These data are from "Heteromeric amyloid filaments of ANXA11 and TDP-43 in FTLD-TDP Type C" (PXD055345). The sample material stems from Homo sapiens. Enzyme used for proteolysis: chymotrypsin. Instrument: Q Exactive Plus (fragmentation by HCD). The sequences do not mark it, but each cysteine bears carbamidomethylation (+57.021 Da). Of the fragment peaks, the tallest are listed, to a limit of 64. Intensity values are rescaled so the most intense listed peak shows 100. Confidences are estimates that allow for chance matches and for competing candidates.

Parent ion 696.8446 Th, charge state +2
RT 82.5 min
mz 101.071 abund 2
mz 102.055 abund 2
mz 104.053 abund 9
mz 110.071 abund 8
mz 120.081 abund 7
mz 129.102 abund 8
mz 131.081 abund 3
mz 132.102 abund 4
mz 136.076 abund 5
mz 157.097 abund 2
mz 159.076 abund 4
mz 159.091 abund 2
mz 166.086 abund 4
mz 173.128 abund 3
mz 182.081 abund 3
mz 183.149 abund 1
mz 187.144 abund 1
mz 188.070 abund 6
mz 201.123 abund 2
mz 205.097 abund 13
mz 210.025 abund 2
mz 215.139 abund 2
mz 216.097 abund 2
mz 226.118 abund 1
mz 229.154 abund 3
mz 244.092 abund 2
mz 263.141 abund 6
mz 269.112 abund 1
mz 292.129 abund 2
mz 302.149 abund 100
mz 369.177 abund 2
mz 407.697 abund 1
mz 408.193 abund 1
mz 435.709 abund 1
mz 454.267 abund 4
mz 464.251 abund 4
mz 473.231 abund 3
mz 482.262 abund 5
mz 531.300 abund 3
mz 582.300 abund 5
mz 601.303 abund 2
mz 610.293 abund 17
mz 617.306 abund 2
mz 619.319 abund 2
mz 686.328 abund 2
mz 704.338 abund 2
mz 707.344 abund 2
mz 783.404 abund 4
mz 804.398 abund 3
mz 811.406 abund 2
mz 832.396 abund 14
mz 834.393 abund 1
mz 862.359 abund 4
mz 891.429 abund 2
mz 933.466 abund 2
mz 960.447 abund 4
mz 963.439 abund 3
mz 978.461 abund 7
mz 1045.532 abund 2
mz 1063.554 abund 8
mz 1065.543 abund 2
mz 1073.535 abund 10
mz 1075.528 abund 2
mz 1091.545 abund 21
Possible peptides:
1. SASQVHPPSSLPW (0.90)
PTMs: none | Theoretical neutral mass: 1391.6834 Da | Bonds covered: 9 of 12 | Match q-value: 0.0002 | Source protein: DmX-like protein 2 (DMXL2, Q8TDJ6) | Protein's organism: Homo sapiens | Order not shown by the fragments: S1-A2, S3-V5
Annotation:
mz 101.071 abund 2 "Q immonium"
mz 102.055 abund 2 "n/a"
mz 104.053 abund 9 "n/a"
mz 110.071 abund 8 "H immonium"
mz 120.081 abund 7 "n/a"
mz 129.102 abund 8 "n/a"
mz 131.081 abund 3 "a2"
mz 132.102 abund 4 "n/a"
mz 136.076 abund 5 "n/a"
mz 157.097 abund 2 "n/a"
mz 159.076 abund 4 "b2"
mz 159.091 abund 2 "W immonium"
mz 166.086 abund 4 "n/a"
mz 173.128 abund 3 "internal SL-CO"
mz 182.081 abund 3 "n/a"
mz 183.149 abund 1 "n/a"
mz 187.144 abund 1 "n/a"
mz 188.070 abund 6 "n/a"
mz 201.123 abund 2 "internal SL"
mz 205.097 abund 13 "y1"
mz 210.025 abund 2 "n/a"
mz 215.139 abund 2 "n/a"
mz 216.097 abund 2 "internal SQ"
mz 226.118 abund 1 "n/a"
mz 229.154 abund 3 "n/a"
mz 244.092 abund 2 "n/a"
mz 263.141 abund 6 "n/a"
mz 269.112 abund 1 "n/a"
mz 292.129 abund 2 "n/a"
mz 302.149 abund 100 "y2"
mz 369.177 abund 2 "internal PPSS"
mz 407.697 abund 1 "n/a"
mz 408.193 abund 1 "n/a"
mz 435.709 abund 1 "n/a"
mz 454.267 abund 4 "n/a"
mz 464.251 abund 4 "n/a"
mz 473.231 abund 3 "b5"
mz 482.262 abund 5 "internal PPSSL"
mz 531.300 abund 3 "n/a"
mz 582.300 abund 5 "a6"
mz 601.303 abund 2 "n/a"
mz 610.293 abund 17 "b6"
mz 617.306 abund 2 "n/a"
mz 619.319 abund 2 "n/a"
mz 686.328 abund 2 "n/a"
mz 704.338 abund 2 "n/a"
mz 707.344 abund 2 "b7"
mz 783.404 abund 4 "y7"
mz 804.398 abund 3 "b8"
mz 811.406 abund 2 "n/a"
mz 832.396 abund 14 "n/a"
mz 834.393 abund 1 "n/a"
mz 862.359 abund 4 "n/a"
mz 891.429 abund 2 "b9"
mz 933.466 abund 2 "n/a"
mz 960.447 abund 4 "b10-H2O"
mz 963.439 abund 3 "n/a"
mz 978.461 abund 7 "b10"
mz 1045.532 abund 2 "n/a"
mz 1063.554 abund 8 "a11"
mz 1065.543 abund 2 "n/a"
mz 1073.535 abund 10 "b11-H2O"
mz 1075.528 abund 2 "n/a"
mz 1091.545 abund 21 "b11"